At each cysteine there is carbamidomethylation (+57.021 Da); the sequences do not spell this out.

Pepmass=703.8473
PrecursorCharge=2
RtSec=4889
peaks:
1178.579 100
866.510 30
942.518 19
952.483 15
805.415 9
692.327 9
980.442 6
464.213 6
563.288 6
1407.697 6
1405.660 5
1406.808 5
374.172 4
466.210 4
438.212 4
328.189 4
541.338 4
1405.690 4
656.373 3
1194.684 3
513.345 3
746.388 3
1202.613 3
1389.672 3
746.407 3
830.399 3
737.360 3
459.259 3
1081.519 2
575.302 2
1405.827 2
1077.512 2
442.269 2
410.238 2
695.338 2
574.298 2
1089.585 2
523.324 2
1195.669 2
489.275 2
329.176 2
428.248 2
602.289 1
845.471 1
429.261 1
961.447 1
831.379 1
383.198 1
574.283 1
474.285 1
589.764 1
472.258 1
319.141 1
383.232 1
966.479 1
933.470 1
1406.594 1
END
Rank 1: DLPEFIEVDMAK (99%)
Mods: none; Chemical formula: C63H99N13O21S; Precursor error: +0.1 ppm; Intensity explained: 49%; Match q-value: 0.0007; Neutral mass: 1405.680 Da; Order not shown by the fragments: D1-L2, D9-K12
Peaks accounted for:
- 464.21: y4
- 563.29: y5
- 692.33: y6
- 805.42: y7
- 952.48: y8
- 1081.52: y9
- 1178.58: y10
- 602.29: b5
- 695.34: precursor-17^2
- 374.17: internal PEF
- 489.28: internal FIEV
Probably mixed in: LVASGLPLPLDGVR (2+), giving b6 541.34, y6 656.37, y8 866.51, y12 1194.68

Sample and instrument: Enzymatic digestion was performed using trypsin. Tandem mass spectra were obtained on timsTOF HT.